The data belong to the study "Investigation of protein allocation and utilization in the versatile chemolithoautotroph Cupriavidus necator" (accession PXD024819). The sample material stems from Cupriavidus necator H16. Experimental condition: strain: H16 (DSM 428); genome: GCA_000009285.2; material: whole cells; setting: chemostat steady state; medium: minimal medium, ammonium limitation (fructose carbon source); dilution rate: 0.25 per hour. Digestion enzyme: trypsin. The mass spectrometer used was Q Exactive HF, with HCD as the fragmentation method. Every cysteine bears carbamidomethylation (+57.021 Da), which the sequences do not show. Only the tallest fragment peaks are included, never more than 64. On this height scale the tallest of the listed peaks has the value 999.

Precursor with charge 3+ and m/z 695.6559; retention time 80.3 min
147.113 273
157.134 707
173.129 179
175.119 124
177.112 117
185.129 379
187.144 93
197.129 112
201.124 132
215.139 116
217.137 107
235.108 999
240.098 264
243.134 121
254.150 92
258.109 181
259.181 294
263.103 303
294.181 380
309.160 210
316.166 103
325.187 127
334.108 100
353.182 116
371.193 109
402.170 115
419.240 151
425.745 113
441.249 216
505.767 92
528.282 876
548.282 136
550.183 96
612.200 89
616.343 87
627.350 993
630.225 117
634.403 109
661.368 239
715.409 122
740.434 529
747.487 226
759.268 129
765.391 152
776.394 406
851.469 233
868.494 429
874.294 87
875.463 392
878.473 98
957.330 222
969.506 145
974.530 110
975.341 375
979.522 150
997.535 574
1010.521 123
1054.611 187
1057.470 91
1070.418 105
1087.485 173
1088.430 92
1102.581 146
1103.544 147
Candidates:
1) DFYGM[+15.9949]EDTIEQIVSFFK, 0.99
Mods: oxidation on M5
Chemical formula: C96H137N19O31S
Theoretical neutral mass: 2083.9449 Da
Matched intensity: 58%
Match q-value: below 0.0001
Order not shown by the fragments: D1-F2, Y3-M5
Assignments: y1 (147.11); TI-CO internal (187.14); TI-H2O internal (197.13); TI internal (215.14); a2 (235.11); EQ-H2O internal (240.10); IE internal (243.13); EQ internal (258.11); b2 (263.10); y2 (294.18); GM[+15.9949]E internal (334.11); IEQ-H2O internal (353.18); IEQ internal (371.19); y7-H2O^2 (425.75); y3 (441.25); y4 (528.28); y5 (627.35); b5 (630.23); y6 (740.43); b6 (759.27); y7-NH3 (851.47); y7 (868.49); b7 (874.29); b8-H2O (957.33); b8 (975.34); y8-H2O (979.52); y8 (997.54); b9-H2O (1070.42); b9 (1088.43)